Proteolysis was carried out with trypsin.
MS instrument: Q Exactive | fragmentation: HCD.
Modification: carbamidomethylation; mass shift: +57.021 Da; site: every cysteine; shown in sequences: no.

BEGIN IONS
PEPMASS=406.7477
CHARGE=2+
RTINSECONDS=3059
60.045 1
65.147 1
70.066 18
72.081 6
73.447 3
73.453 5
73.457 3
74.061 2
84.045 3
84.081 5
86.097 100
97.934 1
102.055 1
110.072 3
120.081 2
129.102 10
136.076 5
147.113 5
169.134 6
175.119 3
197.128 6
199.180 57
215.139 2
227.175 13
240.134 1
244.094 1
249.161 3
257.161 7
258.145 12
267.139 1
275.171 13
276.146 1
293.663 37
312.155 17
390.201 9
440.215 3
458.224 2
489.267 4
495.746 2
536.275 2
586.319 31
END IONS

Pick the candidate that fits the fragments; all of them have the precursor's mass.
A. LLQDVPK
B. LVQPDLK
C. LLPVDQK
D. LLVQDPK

C, LLPVDQK. Totals of matched b and y ions: 4 for A, 1 for B, 7 for C and 4 for D.

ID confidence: very high
Peak identities: 70.066 -> imm. P, 72.081 -> imm. V, 84.045 -> imm. Q-NH3, 84.081 -> imm. K-NH3, 86.097 -> imm. L/I, 129.102 -> y1-H2O, 147.113 -> y1, 169.134 -> int PV-CO, 197.128 -> int PV, 199.180 -> a2, 227.175 -> b2, 244.094 -> int DQ, 257.161 -> y2-H2O, 258.145 -> y2-NH3, 275.171 -> y2, 293.663 -> y5²⁺, 312.155 -> int PVD, 390.201 -> y3, 440.215 -> int PVDQ, 489.267 -> y4, 586.319 -> y5